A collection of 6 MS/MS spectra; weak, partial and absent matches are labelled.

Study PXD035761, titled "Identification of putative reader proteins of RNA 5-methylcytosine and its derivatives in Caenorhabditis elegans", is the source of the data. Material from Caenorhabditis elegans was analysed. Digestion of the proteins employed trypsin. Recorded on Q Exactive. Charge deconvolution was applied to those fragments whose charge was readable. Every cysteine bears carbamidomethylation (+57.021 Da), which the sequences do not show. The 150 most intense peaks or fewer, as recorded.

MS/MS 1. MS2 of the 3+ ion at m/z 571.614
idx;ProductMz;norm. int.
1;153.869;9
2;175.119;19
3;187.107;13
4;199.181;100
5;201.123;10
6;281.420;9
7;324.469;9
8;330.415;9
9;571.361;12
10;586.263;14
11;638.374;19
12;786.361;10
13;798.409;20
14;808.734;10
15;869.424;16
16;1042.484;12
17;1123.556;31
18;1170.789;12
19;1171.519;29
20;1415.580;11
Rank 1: LISDIEDECGGVHIR, probability 90%
Mods: only the fixed ones
Calculated mass: 1711.8199 Da
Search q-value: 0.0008
Fragment matches:
175.119,y1
199.181,a2
201.123,int IS
586.263,y10^2
638.374,y6
798.409,y7
1042.484,y9
1171.519,y10

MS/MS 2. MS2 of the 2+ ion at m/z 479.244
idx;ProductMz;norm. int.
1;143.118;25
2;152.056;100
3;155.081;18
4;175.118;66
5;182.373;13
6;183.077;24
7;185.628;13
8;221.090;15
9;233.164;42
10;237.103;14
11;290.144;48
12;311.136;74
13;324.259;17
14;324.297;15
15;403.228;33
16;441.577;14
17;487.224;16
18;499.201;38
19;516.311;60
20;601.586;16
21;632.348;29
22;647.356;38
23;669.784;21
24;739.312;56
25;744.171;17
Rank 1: [-17.0265]-QAQMLIDR, probability 99%
Mods: cyclisation to pyroglutamate on the N-terminus
Calculated mass: 956.4750 Da
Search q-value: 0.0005
Fragment matches:
155.081,a2
175.118,y1
183.077,b2
290.144,y2
311.136,b3
403.228,y3
516.311,y4
647.356,y5

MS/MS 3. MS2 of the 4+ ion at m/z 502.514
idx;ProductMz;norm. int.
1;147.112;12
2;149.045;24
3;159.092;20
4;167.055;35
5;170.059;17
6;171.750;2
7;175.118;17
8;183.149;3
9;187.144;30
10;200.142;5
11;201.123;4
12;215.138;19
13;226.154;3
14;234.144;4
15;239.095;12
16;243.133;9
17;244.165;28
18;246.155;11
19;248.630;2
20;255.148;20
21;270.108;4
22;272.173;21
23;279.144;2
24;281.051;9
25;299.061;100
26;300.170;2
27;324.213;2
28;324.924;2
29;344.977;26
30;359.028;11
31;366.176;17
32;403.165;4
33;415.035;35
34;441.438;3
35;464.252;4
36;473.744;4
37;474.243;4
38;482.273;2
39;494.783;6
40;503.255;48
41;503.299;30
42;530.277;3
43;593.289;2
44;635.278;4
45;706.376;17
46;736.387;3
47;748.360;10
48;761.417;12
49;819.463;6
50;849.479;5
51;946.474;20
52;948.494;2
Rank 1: DIHPGDLVTIGECRPLSK, probability 90%
Mods: only the fixed ones
Calculated mass: 2006.0255 Da
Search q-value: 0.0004
Fragment matches:
147.112,y1
201.123,a2
234.144,y2
366.176,b3
473.744,y8^2
474.243,y8^2 M+1
530.277,y9^2
635.278,b6
748.360,b7
946.474,y8

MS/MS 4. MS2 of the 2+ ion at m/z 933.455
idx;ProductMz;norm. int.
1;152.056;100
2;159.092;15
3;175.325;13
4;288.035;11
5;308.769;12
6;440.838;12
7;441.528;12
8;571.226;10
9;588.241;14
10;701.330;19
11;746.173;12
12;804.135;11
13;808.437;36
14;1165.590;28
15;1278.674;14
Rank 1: [-17.0265]-QGYQQLDEIYQGLTAR, probability 60%
Fragment matches:
571.226,b5-NH3
588.241,b5
701.330,b6
808.437,y7
1165.590,y10
1278.674,y11

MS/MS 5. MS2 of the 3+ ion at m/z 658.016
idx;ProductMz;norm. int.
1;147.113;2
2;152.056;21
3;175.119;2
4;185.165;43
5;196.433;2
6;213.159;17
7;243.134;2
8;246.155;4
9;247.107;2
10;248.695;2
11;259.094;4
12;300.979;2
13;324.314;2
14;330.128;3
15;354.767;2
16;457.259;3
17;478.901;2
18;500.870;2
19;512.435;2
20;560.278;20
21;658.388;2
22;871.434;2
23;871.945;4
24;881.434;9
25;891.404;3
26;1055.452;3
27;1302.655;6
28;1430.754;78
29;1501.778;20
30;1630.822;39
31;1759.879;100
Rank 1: VIEEAPSSFVPPEMRRK, probability 90%
Mods: none
Calculated mass: 1971.0248 Da
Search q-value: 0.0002
Fragment matches:
147.113,y1
185.165,a2
213.159,b2
243.134,int IE
259.094,int EE
330.128,int EEA
457.259,y7^2
871.434,y15-H2O^2
1430.754,y12
1501.778,y13
1630.822,y14
1759.879,y15

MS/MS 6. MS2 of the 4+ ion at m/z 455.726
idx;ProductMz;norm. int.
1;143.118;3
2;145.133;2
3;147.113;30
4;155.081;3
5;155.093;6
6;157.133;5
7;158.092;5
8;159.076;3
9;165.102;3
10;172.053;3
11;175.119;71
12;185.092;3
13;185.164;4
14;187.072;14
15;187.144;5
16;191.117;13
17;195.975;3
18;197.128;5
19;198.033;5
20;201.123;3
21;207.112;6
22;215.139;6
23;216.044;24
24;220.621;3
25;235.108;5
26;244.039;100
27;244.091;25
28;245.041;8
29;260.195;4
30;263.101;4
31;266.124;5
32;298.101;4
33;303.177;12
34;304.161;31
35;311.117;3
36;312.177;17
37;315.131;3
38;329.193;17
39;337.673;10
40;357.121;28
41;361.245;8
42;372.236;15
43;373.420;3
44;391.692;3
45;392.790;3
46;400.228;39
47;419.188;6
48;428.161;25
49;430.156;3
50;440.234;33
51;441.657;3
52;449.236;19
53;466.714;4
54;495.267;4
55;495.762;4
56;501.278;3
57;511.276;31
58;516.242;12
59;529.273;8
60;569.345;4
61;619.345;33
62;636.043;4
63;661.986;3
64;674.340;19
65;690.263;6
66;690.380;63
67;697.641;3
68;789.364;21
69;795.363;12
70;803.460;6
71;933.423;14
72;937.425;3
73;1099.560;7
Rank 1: DQAGPSFQGEIAGIHHR, probability 99%
Mods: none
Calculated mass: 1818.8761 Da
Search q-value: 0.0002
Fragment matches:
158.092,y1-NH3
175.119,y1
244.091,b2
298.101,b3-NH3
312.177,y2
315.131,b3
449.236,y3
495.267,y9^2
619.345,y5
690.380,y6
803.460,y7
1099.560,y10-H2O